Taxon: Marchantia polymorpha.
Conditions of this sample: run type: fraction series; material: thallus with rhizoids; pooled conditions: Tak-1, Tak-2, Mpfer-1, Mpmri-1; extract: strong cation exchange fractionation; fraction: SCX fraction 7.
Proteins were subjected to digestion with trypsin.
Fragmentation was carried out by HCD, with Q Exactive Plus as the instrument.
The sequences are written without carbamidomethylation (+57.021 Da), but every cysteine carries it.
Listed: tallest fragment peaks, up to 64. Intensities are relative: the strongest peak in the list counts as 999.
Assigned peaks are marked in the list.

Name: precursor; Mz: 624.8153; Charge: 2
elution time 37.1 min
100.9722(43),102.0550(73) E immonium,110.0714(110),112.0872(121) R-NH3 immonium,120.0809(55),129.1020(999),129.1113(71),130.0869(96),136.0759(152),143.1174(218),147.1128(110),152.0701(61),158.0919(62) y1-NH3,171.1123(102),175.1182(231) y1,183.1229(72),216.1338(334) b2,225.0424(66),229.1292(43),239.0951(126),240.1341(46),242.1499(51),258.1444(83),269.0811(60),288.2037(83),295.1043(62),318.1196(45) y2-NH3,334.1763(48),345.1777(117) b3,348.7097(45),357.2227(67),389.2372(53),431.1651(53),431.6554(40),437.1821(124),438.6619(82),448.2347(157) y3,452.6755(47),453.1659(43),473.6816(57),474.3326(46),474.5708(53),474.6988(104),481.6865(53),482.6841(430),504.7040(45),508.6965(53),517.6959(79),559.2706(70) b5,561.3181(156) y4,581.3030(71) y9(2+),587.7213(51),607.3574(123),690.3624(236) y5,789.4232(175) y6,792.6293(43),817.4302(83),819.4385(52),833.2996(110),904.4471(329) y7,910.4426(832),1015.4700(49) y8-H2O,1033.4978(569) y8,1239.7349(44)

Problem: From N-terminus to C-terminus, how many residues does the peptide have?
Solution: 10 residues in total.

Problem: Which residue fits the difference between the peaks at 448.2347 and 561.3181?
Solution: Spacing 113.0834 -> leucine or isoleucine (L/I), residue mass 113.0841.

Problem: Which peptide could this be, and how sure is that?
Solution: SKEDVEIICR
Posterior probability: 99%
Next best: -

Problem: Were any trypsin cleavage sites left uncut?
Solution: Yes: after K2 (1 in all).